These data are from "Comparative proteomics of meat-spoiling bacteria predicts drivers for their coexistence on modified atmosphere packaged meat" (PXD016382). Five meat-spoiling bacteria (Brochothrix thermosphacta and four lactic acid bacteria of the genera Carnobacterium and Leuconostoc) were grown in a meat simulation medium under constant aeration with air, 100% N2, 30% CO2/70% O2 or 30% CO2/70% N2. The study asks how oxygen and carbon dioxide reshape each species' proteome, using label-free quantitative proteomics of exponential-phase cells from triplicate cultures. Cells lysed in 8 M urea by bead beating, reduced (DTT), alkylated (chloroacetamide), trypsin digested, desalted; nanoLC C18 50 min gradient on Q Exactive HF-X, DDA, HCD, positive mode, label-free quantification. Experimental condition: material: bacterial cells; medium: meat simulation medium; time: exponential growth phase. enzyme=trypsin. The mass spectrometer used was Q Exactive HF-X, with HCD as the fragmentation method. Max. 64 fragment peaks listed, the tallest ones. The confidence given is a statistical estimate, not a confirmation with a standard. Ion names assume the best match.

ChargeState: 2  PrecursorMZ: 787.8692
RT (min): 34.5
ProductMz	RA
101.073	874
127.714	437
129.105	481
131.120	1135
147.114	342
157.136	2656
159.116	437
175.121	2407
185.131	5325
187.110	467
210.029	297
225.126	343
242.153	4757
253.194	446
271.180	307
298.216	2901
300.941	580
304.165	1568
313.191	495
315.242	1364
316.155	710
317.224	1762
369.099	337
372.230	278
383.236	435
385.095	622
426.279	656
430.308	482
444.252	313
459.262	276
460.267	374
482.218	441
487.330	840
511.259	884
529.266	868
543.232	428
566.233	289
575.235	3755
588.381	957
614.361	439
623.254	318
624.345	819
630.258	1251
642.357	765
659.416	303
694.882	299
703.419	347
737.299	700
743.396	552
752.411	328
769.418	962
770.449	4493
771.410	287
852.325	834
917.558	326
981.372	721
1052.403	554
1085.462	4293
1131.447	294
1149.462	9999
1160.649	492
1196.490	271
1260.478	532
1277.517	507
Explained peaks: y1 (175.121), y2 (304.165), y4 (566.233), y5 (623.254), y6 (737.299), y7 (852.325), y8 (981.372), y9 (1052.403), y10 (1149.462), y10++ (575.235), y11 (1277.517), b2 (185.131), b3 (298.216), b4 (426.279), y10-CH4SO (1085.462), y10-H2O (1131.447), y10-CH4SO++ (543.232), y11-H2O++ (630.258), a2 (157.136), internal LQ (242.153), Imm-Q (101.073)
Best hit: AILQPAEDNGM[+15.9949]DER (confident)
Theoretical neutral mass: 1573.7042 Da; Mass error: +12.4 ppm; Intensity explained: 62%; Bond coverage: 11 of 13; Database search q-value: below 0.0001; Protein's organism: Leuconostoc gasicomitatum; Measured neutral mass: 1573.724 Da